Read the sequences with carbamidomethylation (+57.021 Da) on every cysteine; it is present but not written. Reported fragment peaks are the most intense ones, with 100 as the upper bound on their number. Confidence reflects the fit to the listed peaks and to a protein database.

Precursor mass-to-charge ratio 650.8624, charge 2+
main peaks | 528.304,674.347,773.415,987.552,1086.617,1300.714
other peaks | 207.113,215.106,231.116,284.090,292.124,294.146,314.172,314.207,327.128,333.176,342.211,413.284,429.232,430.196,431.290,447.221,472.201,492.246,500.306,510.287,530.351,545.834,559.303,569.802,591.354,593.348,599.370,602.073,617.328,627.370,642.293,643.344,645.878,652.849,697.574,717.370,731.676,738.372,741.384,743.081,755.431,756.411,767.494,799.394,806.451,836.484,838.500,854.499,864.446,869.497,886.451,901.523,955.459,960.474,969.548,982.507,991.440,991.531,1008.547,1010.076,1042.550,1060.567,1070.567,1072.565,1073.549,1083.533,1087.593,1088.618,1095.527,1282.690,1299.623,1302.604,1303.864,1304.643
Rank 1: DVVK[hydroxyisobutyryl]VGAVNADK 90%
Mods: hydroxyisobutyrylation on K4; Elemental formula: C56H97N15O20; Calculated monoisotopic mass: 1299.7034 Da; Intensity explained: 72%; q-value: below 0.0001; Source protein: Protein disulfide-isomerase A6 (Pdia6, Q922R8); Taxon: Mus musculus; Neutral mass: 1299.710 Da
Fragment matches: {"y3": 333.176, "y4": 447.221, "y6": 617.328, "y7": 674.347, "y8": 773.415, "y9": 987.552, "y10": 1086.617, "y11++": 593.348, "b2": 215.106, "b3": 314.172, "b4": 528.304, "b5": 627.370, "b7": 755.431, "b8": 854.499, "y4-NH3": 430.196, "y9-H2O": 969.548, "b8-H2O": 836.484, "a4": 500.306, "parent": 1300.714, "internal VK[hydroxyisobutyryl]": 314.207}

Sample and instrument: Sample origin: Mus musculus. Conditions of this sample: material: kidney. The protease used was trypsin. The data come from timsTOF Pro. Charge deconvolution was applied to those fragments whose charge was readable.